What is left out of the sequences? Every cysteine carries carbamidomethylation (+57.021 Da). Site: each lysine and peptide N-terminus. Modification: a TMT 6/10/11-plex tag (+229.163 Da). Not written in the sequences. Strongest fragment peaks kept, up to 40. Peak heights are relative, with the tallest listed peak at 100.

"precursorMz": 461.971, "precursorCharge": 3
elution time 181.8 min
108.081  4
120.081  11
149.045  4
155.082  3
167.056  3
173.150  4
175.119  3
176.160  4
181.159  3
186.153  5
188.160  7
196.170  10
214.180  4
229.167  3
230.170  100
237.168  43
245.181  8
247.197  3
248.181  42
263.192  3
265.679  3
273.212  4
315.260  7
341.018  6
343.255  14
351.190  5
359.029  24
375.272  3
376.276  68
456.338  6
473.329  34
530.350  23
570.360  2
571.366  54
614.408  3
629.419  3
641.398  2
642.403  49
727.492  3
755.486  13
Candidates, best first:
1) LIDALVGPK	very strong
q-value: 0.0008
Precursor neutral mass: 1382.891 Da
Order not fixed by the main ion series: none
Assigned peaks:
mz,ion
155.082,internal-GP
230.170,intact tag
237.168,y2++
265.679,y3++
315.260,a1
343.255,b1
376.276,y1
456.338,b2
473.329,y2
530.350,y3
571.366,b3
614.408,a4
629.419,y4
642.403,b4
727.492,a5
755.486,b5

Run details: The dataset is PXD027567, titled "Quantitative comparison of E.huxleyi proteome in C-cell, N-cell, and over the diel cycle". Sample species: Emiliania huxleyi. Protease: trypsin. Instrument and fragmentation method: Q Exactive HF, HCD.